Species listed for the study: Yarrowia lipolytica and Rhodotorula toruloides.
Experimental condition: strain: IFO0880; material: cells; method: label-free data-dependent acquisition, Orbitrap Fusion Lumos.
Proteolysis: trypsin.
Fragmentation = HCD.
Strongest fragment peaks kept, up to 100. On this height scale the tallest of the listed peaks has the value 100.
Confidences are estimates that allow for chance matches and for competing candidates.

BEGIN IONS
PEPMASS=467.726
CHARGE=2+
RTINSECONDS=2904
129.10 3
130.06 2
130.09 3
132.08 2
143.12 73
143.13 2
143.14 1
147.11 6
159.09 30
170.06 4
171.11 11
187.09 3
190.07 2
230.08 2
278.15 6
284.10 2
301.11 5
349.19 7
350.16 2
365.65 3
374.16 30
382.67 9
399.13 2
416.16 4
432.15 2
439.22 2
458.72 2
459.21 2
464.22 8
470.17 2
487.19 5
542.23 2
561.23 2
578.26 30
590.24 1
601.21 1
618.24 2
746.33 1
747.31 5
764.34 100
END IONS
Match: GLWNDAMK (secure)
Molecular formula: C41H63N11O12S
Matched intensity: 91%
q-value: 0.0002
Order not shown by the fragments: none
Ion assignments: 764.34: y6+ | 143.12: a2+ | 578.26: y5+ | 159.09: immonium W | 374.16: y6-NH3++ | 171.11: b2+ | 382.67: y6++ | 464.22: y4+ | 349.19: y3+ | 147.11: y1+ | 278.15: y2+ | 747.31: y6-NH3+ | 487.19: int WNDA | 301.11: int NDA | 416.16: int WND | 129.10: y1-H2O+ | 130.09: y1-NH3+ | 561.23: y5-NH3+ | 439.22: y7++ | 432.15: int NDAM | 459.21: parent-NH3++ | 230.08: int ND | 458.72: parent-H2O++ | 746.33: y6-H2O+